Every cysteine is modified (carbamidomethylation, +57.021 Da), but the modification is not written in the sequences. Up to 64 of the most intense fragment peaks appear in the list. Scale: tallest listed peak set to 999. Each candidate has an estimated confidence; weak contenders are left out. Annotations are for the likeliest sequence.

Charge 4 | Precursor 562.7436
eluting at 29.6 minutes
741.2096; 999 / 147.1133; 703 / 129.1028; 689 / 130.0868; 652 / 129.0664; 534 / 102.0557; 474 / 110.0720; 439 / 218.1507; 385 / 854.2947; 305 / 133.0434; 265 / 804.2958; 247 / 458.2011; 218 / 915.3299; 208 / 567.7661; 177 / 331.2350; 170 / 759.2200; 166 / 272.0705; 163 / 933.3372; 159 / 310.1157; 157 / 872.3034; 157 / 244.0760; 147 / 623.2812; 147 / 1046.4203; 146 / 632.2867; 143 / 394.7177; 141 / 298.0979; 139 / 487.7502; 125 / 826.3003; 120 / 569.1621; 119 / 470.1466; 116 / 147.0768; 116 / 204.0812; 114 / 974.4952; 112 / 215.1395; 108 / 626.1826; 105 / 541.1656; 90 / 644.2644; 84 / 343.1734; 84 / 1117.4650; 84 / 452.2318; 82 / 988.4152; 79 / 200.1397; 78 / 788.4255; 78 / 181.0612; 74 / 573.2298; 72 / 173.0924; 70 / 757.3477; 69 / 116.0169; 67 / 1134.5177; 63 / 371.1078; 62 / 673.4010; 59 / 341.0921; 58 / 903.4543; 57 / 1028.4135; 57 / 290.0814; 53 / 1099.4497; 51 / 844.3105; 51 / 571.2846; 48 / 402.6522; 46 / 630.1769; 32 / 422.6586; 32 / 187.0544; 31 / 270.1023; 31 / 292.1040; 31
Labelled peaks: 147.1133 -> y1; 218.1507 -> y2; 331.2350 -> y3; 673.4010 -> y6; 788.4255 -> y7; 394.7177 -> y7++; 903.4543 -> y8; 452.2318 -> y8++; 974.4952 -> y9; 487.7502 -> y9++; 1134.5177 -> y10; 567.7661 -> y10++; 632.2867 -> y11++; 290.0814 -> b2; 759.2200 -> b6; 872.3034 -> b7; 129.1028 -> y1-H2O; 130.0868 -> y1-NH3; 200.1397 -> y2-H2O; 623.2812 -> y11-H2O++; 272.0705 -> b2-H2O; 569.1621 -> b4-H2O; 626.1826 -> b5-H2O; 741.2096 -> b6-H2O; 371.1078 -> b6-H2O++; 854.2947 -> b7-H2O; 102.0557 -> a1; 844.3105 -> a7; 270.1023 -> internal-CH-CO; 298.0979 -> internal-CH; 310.1157 -> internal-HGD; 343.1734 -> internal-DRA; 458.2011 -> internal-ADDR; 470.1466 -> internal-CHGD; 110.0720 -> imm(H); 133.0434 -> imm(C(cam))
Candidates:
1) ECCHGDLLECADDRADLAK: 0.99
Modified residues: only the fixed ones
Chemical formula: C88H142N28O35S3
Error: +4.4 ppm
Explained intensity: 73%
Precursor neutral mass: 2246.945 Da
Stretches of unproven order: E1-C2, C3-D6, R14-D16

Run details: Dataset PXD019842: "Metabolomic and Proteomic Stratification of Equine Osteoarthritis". Sample origin: Equus caballus. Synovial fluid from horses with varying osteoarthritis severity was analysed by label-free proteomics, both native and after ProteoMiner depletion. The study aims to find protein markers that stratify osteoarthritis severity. Sample details: material: synovial fluid; extract: native (no depletion). Digested with trypsin. Recorded on Q Exactive.